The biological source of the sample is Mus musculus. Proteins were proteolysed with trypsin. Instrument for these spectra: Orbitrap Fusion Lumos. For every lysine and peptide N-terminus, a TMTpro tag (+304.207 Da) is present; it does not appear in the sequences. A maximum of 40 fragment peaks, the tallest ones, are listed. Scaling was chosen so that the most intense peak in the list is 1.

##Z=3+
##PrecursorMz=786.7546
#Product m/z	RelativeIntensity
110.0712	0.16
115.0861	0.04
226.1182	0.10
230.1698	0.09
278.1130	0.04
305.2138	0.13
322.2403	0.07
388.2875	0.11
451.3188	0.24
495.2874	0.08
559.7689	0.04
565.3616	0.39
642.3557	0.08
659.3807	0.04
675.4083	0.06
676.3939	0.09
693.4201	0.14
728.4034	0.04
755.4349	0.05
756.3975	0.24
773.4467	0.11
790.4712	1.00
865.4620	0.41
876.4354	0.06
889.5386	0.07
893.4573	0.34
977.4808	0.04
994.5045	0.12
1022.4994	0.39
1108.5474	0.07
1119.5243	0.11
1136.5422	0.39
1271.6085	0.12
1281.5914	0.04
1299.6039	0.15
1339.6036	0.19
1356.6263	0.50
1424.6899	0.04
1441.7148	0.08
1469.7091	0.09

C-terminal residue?
K = lysine.

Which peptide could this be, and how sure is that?
W(kyn)FNHENYGLVPQNK (prob. 90%)

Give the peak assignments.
{"110.07": "Imm-H", "226.12": "internal-PQ", "278.11": "internal-NY", "305.21": "tag ion", "451.32": "y1", "495.29": "b1", "559.77": "b6-H2O++", "565.36": "y2", "642.36": "b2", "675.41": "y3-H2O", "676.39": "y3-NH3", "693.42": "y3", "728.40": "a3", "756.40": "b3", "773.45": "y4-NH3", "790.47": "y4", "865.46": "a4", "876.44": "b4-NH3", "889.54": "y5", "893.46": "b4", "994.50": "a5", "1022.50": "b5", "1108.55": "a6", "1119.52": "b6-NH3", "1136.54": "b6", "1271.61": "a7", "1281.59": "b7-H2O", "1299.60": "b7", "1339.60": "b8-NH3", "1356.63": "b8", "1441.71": "a9", "1469.71": "b9"}

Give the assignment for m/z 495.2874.
m/z 495.2874 = b1; the first residue (W), charge 1+.

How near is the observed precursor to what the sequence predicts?
Calculated m/z: 786.7544; error: +0.3 ppm.

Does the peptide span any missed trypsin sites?
None were missed.